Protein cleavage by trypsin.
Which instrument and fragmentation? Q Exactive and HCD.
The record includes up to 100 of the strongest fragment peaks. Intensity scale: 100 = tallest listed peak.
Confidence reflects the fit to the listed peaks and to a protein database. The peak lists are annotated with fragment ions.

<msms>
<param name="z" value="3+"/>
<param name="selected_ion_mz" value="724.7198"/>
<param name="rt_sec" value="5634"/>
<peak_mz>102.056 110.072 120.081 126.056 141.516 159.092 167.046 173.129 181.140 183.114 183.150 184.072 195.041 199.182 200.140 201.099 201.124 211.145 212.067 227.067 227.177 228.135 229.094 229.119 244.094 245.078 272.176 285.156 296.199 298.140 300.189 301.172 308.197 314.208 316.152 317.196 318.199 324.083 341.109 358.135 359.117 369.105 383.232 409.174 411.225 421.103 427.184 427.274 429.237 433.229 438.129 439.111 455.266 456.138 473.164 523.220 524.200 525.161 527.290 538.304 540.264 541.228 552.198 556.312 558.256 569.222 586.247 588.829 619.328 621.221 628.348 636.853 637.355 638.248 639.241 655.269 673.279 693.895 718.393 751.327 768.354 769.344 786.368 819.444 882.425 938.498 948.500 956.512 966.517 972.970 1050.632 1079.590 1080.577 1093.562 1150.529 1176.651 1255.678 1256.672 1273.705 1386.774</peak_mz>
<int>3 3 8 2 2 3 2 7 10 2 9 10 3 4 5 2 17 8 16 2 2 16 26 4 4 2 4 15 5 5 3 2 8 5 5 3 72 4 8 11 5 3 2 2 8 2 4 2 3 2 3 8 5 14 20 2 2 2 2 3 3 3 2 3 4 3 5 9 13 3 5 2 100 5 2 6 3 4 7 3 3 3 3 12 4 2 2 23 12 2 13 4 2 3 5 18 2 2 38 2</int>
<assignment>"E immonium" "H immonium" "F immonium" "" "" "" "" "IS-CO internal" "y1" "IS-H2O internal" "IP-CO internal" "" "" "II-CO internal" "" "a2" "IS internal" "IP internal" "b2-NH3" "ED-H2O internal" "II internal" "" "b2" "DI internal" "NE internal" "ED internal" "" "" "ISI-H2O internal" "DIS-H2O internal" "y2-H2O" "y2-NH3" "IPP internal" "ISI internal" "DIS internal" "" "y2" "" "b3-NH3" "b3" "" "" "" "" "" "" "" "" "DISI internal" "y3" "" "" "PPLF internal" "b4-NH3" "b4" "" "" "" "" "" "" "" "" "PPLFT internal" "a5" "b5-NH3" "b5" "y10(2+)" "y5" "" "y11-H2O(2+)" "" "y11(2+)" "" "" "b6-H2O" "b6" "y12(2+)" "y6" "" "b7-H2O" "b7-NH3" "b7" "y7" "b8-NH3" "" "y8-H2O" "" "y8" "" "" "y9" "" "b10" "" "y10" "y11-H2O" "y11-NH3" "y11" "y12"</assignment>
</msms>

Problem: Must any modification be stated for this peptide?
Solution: Yes. To report: a heavy SILAC label on R19.

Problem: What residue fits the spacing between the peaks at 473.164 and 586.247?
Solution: Gap 113.083: leucine or isoleucine (L/I), residue mass 113.084.

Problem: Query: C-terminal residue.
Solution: R, arginine.

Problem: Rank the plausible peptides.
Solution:
* NNEDISIIPPLFTVSVDHR(+6.02) 0.99

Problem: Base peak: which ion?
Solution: That peak, m/z 637.355, is y11(2+): the last 11 residues (PPLFTVSVDHR), charge 2+.

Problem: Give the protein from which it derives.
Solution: Translocon-associated protein subunit delta (SSR4, P51571), residues 121 to 139.